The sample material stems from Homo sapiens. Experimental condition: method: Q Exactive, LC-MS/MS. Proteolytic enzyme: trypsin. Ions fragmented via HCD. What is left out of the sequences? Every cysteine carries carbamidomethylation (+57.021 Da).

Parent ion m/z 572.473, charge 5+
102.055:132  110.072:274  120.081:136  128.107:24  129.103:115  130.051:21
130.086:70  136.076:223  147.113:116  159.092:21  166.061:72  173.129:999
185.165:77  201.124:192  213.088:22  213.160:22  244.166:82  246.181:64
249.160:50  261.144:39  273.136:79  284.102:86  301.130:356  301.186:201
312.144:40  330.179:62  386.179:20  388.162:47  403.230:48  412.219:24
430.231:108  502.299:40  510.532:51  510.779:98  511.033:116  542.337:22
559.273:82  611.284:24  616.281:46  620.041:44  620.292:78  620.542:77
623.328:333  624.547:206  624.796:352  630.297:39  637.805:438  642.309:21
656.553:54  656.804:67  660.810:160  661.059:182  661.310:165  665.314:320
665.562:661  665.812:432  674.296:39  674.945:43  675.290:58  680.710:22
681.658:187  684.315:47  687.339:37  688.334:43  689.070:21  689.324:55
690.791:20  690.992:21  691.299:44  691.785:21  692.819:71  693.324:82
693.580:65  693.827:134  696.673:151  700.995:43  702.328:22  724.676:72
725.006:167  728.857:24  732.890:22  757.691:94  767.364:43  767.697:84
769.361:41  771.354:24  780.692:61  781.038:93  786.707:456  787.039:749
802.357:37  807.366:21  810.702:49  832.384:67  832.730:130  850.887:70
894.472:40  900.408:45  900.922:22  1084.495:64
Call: SLYHSVEWRPAEEPRSYPDEEGPK
Certainty: near certain
Other candidates: none
Formula: C127H184N34O42; Theoretical neutral mass: 2857.3307 Da; Bond coverage: 18 of 23; From protein: Procollagen galactosyltransferase 1 (COLGALT1, Q8NBJ5); Protein positions: 110-133; Taxon: Homo sapiens
Matched peaks: 102.06 imm E, 110.07 imm H, 129.10 y1-H2O, 130.09 y1-NH3, 136.08 imm Y, 147.11 y1, 159.09 imm W, 173.13 a2, 201.12 b2, 244.17 y2, 301.19 y3, 386.18 y7²⁺, 388.16 int(YHS), 412.22 y4-H2O, 430.23 y4, 559.27 y5, 637.81 y11²⁺, 642.31 b16³⁺, 674.30 y6, 681.66 y17³⁺, 687.34 b6, 693.32 y12-H2O²⁺, 693.83 y12-H2O²⁺ isotope, 696.67 b17³⁺, 702.33 y12²⁺, 724.68 y18³⁺, 725.01 y18³⁺ isotope, 757.69 y19³⁺, 767.36 b19³⁺, 767.70 b19³⁺ isotope, 771.35 y7, 786.71 y20³⁺, 787.04 y20³⁺ isotope, 802.36 y14²⁺, 832.38 y21³⁺, 850.89 y15²⁺